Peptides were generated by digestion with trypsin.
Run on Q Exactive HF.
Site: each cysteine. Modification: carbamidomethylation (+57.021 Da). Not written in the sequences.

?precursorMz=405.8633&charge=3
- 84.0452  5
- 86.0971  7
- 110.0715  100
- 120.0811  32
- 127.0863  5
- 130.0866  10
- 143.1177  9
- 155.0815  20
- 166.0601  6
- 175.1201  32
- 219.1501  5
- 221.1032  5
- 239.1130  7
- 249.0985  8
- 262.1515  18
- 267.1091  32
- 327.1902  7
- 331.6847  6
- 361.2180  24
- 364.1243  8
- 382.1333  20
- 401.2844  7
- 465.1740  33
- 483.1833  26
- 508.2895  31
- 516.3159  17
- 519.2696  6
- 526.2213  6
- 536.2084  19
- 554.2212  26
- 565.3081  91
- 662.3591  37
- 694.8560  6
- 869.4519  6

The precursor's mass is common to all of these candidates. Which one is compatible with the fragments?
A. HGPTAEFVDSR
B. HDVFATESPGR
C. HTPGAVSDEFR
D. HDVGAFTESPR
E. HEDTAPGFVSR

Candidate E.

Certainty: very strong, 99%
Identified fragments:
- y1, 175.12
- y2, 262.15
- y3, 361.22
- y4, 508.29
- y5, 565.31
- y6, 662.36
- y6++, 331.68
- b2, 267.11
- b3, 382.13
- b4, 483.18
- b5, 554.22
- b2-H2O, 249.10
- b3-H2O, 364.12
- b4-H2O, 465.17
- b5-H2O, 536.21
- a2, 239.11
- internal PG-CO, 127.09
- internal PG, 155.08
- E-H2O immonium, 84.05
- H immonium, 110.07
- F immonium, 120.08